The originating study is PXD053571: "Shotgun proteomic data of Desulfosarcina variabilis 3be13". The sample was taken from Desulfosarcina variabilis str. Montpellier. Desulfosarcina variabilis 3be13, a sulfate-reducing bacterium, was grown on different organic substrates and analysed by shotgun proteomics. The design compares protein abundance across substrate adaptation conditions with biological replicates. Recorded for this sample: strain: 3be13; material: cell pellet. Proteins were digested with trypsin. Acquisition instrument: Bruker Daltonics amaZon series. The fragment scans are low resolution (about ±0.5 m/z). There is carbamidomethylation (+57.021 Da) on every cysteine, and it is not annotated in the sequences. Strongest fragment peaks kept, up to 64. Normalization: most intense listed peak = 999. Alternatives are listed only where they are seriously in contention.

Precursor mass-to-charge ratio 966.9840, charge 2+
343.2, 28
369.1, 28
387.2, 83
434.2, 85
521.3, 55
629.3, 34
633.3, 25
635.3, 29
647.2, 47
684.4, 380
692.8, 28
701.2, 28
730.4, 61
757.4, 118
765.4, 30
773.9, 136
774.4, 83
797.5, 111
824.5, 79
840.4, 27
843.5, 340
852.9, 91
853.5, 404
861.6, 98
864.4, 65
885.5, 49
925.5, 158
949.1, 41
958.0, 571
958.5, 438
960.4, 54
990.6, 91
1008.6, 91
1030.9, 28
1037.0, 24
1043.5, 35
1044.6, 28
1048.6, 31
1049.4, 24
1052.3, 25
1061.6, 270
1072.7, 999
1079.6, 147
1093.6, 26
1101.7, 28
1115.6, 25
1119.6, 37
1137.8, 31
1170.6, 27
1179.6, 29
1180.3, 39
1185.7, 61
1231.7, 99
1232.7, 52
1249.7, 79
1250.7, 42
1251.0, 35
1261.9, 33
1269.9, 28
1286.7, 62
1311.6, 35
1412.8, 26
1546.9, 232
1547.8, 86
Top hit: VEGTPYTIFAGIYSDTAK
Chance of being right: 99%
Bonds covered: 12 of 17
Residues whose order the peaks leave open: V1-E2, P5-Y6, D15-K18
Peak identities:
343.2, 28 <unknown>
369.1, 28 <unknown>
387.2, 83 <b4+>
434.2, 85 <y4+>
521.3, 55 <y5+>
629.3, 34 <b6-H2O+>
633.3, 25 <unknown>
635.3, 29 <unknown>
647.2, 47 <b6+>
684.4, 380 <y6+>
692.8, 28 <unknown>
701.2, 28 <unknown>
730.4, 61 <b7-H2O+>
757.4, 118 <unknown>
765.4, 30 <unknown>
773.9, 136 <y14++>
774.4, 83 <unknown>
797.5, 111 <y7+>
824.5, 79 <y15++>
840.4, 27 <unknown>
843.5, 340 <b8-H2O+>
852.9, 91 <y16++>
853.5, 404 <unknown>
861.6, 98 <b8+>
864.4, 65 <unknown>
885.5, 49 <unknown>
925.5, 158 <y9+>
949.1, 41 <unknown>
958.0, 571 <precursor-H2O++>
958.5, 438 <unknown>
960.4, 54 <unknown>
990.6, 91 <b9-H2O+>
1008.6, 91 <b9+>
1030.9, 28 <unknown>
1037.0, 24 <unknown>
1043.5, 35 <unknown>
1044.6, 28 <unknown>
1048.6, 31 <unknown>
1049.4, 24 <unknown>
1052.3, 25 <unknown>
1061.6, 270 <b10-H2O+>
1072.7, 999 <y10+>
1079.6, 147 <b10+>
1093.6, 26 <unknown>
1101.7, 28 <unknown>
1115.6, 25 <unknown>
1119.6, 37 <b11-NH3+>
1137.8, 31 <unknown>
1170.6, 27 <unknown>
1179.6, 29 <unknown>
1180.3, 39 <unknown>
1185.7, 61 <y11+>
1231.7, 99 <b12-H2O+>
1232.7, 52 <b12-H2O+ M+1>
1249.7, 79 <b12+>
1250.7, 42 <b12+ M+1>
1251.0, 35 <unknown>
1261.9, 33 <unknown>
1269.9, 28 <unknown>
1286.7, 62 <y12+>
1311.6, 35 <unknown>
1412.8, 26 <b13+>
1546.9, 232 <y14+>
1547.8, 86 <y14+ M+1>